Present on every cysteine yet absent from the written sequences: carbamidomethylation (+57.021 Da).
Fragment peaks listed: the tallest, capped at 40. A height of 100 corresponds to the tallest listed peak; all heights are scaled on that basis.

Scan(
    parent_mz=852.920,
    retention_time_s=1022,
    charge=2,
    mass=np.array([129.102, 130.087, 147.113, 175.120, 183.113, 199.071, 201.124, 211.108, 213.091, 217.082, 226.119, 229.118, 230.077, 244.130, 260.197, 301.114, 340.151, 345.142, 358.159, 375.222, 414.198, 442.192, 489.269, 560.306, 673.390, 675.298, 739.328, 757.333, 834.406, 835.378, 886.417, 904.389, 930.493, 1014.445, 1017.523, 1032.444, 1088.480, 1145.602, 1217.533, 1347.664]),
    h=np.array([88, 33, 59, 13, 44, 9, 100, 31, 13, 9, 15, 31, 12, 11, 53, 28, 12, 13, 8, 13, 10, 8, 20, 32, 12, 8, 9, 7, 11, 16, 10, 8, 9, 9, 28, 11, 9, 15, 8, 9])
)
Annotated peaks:
147.113	y1
260.197	y2
375.222	y3
489.269	y4
560.306	y5
673.390	y6
930.493	y8
1017.523	y9
1145.602	y10
1347.664	y12
229.118	b2
358.159	b3
904.389	b8
1032.444	b9
129.102	y1-18
130.087	y1-17
211.108	b2-18
340.151	b3-18
757.333	b7-18
1014.445	b9-18
201.124	a2
199.071	int. ES-18
217.082	int. ES
230.077	int. ND
244.130	int. DK
301.114	int. AND
345.142	int. SEQ
414.198	int. IAND
Matches:
#1 EVESDKSEQIANDIK - 99%
Bond coverage: 12 of 14; Protein match: N-terminal acetyltransferase A complex subunit NAT1 (NAT1, P12945); Precursor neutral mass: 1703.825 Da

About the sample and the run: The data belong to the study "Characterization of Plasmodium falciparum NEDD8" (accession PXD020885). The sample analysed here came from Saccharomyces cerevisiae. Recorded for this sample: strain: BY4741; material: anti-HA immunoprecipitate of cell lysate; genotype: rub1 deletion expressing HA-tagged P. falciparum NEDD8; treatment: anti-HA immunoprecipitation; medium: YPD; extract: in-gel tryptic digest. The peptides result from digestion with trypsin. Instrument: Q Exactive HF (fragmentation by HCD).